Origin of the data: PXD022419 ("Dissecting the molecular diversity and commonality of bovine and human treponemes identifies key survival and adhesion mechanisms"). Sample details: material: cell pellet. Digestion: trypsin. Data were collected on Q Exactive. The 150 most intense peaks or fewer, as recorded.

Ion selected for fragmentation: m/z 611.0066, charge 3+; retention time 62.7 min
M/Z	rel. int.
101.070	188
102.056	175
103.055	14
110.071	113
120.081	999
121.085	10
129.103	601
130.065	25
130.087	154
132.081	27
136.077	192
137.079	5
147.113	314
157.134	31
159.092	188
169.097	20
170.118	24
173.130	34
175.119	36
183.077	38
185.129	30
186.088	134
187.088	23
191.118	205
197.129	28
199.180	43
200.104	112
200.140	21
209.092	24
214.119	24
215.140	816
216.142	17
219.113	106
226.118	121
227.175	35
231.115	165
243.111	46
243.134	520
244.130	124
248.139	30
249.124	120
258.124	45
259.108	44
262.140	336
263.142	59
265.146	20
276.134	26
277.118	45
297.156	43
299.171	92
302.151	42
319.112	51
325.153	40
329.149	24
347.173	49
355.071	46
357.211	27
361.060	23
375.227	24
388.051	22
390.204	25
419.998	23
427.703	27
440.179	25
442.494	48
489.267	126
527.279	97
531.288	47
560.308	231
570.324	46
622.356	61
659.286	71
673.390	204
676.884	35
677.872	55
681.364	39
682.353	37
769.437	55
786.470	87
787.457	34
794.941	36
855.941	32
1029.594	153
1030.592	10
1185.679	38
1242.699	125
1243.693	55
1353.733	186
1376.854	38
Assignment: IEFAQGGVDKIIANLDK
Est. probability: 99%
Other candidates: none close
Mods: none; Formula: C82H135N21O26; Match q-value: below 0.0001; Protein: 3-hydroxybutyryl-CoA dehydrogenase (hbd, A0A0B7GU11); Residues: 34-50; Measured neutral mass: 1829.998 Da; Order taken from the database: I1-E2, A4-Q5, G7-V8, D9-K10
Peak identities:
* 120.081 = Imm-F
* 215.140 = a2
* 129.103 = y1-H2O
* 243.134 = b2
* 262.140 = y2
* 147.113 = y1
* 560.308 = y5
* 191.118 = internal FA-CO
* 673.390 = y6
* 101.070 = Imm-Q
* 1353.733 = y13-NH3
* 102.056 = Imm-E
* 130.087 = y1-NH3
* 1029.594 = y9
* 186.088 = internal QG
* 489.267 = y4
* 1242.699 = y12
* 244.130 = y2-H2O
* 249.124 = internal EF-CO
* 200.104 = internal AQ
* 219.113 = internal FA
* 299.171 = internal IAN
* 786.470 = y7
* 263.142 = y2 iso1
* 1243.693 = y12 iso1
* 347.173 = internal FAQ
* 243.111 = internal QGG
* 277.118 = internal EF
* 259.108 = internal EF-H2O
* 199.180 = internal II-CO
* 1185.679 = y11
* 794.941 = y15²⁺
* 676.884 = y13-H2O²⁺
* 227.175 = internal II
* 157.134 = internal IA-CO
* 185.129 = internal IA
* 357.211 = y3-H2O
* 390.204 = b3
* 329.149 = internal GGVD
* 214.119 = internal GGV
* 375.227 = y3
* 216.142 = a2 iso1
* 121.085 = Imm-F iso1
* 1030.592 = y9 iso1